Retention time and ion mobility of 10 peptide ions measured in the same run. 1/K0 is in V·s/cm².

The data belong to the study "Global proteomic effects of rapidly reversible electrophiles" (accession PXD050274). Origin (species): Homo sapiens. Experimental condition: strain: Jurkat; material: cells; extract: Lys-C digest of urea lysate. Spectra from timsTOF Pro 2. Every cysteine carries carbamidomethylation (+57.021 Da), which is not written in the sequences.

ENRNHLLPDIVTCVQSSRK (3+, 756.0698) RT 29.0 min; 1/K0 = 0.991
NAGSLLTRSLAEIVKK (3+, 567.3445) RT 35.5 min; 1/K0 = 0.853
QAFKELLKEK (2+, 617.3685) RT 22.3 min; 1/K0 = 0.965
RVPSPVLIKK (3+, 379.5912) RT 20.2 min; 1/K0 = 0.710
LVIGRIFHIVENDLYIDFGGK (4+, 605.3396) RT 49.9 min; 1/K0 = 0.848
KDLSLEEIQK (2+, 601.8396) RT 24.0 min; 1/K0 = 0.920
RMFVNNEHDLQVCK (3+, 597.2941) RT 22.7 min; 1/K0 = 0.877
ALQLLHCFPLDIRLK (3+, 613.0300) RT 41.4 min; 1/K0 = 0.882
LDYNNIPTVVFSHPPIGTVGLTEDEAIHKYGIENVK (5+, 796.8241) RT 41.6 min; 1/K0 = 1.040
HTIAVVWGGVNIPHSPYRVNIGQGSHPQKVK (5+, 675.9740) RT 30.5 min; 1/K0 = 0.990